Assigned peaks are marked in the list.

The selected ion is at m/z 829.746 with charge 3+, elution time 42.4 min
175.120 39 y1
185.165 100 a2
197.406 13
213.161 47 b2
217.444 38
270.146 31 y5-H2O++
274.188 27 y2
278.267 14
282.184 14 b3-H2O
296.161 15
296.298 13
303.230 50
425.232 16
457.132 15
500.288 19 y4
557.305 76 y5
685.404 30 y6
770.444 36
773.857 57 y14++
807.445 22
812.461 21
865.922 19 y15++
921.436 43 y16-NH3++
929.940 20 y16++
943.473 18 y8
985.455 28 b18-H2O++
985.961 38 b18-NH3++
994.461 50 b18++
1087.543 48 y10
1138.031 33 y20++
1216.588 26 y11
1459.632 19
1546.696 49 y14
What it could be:
  VLSSIEQK(prop)SNEEGSEEKGPEVR, probability 0.90
Molecular formula: C103H171N29O42
Share of listed intensity explained: 75%
Bonds covered: 12 of 21
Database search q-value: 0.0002
Protein match: 14-3-3 protein sigma (SFN, P31947)
Organism: Homo sapiens
Order not shown by the fragments: V1-L2, S3-E6, S9-E11, G13-S14, P19-E20

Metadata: organism=Homo sapiens. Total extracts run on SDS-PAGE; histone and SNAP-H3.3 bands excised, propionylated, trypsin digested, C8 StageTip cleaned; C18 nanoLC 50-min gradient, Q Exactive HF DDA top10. The sample: run type: blank. The peptides come from proteins digested with trypsin. The measurements used Q Exactive HF as the mass spectrometer and HCD for fragmentation.